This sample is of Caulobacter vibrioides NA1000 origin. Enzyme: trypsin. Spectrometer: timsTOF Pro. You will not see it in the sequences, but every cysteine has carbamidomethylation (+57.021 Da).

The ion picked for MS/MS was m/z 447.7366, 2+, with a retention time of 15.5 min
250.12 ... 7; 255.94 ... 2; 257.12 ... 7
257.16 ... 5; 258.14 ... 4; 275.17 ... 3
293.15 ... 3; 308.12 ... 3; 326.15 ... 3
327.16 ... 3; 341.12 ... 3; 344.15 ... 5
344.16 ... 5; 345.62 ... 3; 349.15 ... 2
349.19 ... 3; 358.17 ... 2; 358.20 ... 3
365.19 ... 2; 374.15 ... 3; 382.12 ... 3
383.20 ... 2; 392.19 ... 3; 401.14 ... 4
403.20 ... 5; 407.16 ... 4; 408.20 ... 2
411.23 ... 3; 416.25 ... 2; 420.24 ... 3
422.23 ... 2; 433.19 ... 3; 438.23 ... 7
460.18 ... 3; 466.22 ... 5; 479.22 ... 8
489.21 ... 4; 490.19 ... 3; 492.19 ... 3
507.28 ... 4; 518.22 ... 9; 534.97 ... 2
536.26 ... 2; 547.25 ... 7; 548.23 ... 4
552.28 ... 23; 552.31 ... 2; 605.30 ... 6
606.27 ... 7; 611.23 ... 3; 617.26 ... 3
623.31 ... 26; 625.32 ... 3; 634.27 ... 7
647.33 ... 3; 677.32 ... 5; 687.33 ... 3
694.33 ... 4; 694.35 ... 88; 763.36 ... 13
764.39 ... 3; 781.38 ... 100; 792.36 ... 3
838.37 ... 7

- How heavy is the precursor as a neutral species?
  Result 893.459 Da; calc: (m/z − 1.00728) × 2.

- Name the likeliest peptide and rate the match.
  ISAANYQK
Confidence: 99%
Other candidates: none in contention

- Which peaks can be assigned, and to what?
  257.12 [int(AAN)] | 257.16 [y2-18] | 258.14 [y2-17] | 275.17 [y2] | 349.15 [int(ANY)] | 438.23 [y3] | 552.28 [y4] | 623.31 [y5] | 677.32 [y6-17] | 694.35 [y6] | 763.36 [y7-18] | 781.38 [y7]